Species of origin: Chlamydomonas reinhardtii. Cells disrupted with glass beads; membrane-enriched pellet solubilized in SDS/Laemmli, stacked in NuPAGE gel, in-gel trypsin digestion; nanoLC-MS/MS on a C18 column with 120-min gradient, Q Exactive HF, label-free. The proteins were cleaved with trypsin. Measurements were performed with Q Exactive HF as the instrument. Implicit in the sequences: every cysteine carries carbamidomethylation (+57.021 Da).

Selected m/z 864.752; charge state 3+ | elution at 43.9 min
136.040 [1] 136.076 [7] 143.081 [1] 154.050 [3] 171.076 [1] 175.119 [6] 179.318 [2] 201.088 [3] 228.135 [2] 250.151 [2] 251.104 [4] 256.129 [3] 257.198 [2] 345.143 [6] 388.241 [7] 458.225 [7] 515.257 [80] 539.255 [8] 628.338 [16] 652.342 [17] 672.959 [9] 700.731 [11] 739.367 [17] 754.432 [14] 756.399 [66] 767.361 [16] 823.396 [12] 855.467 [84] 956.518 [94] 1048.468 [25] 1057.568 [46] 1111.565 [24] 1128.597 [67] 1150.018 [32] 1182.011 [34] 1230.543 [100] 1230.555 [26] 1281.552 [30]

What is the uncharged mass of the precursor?
Take the m/z, subtract 1.00728, multiply what remains by 3, and you get 2591.234 Da.

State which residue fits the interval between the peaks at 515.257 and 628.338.
The peaks are 113.081 apart, matching leucine or isoleucine (L/I) with residue mass 113.084.

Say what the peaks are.
136.08,Y immonium
143.08,int(AA)
175.12,y1
201.09,int(AE)
228.14,int(VQ)
345.14,b4
458.23,b5
515.26,y5
628.34,y6
739.37,y14²⁺
756.40,y7
855.47,y8
956.52,y9
1057.57,y10
1111.57,y11-NH3
1128.60,y11
1230.54,b12

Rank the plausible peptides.
GSAELKEDDGIDYAATTVQLPGGER, very high, 99%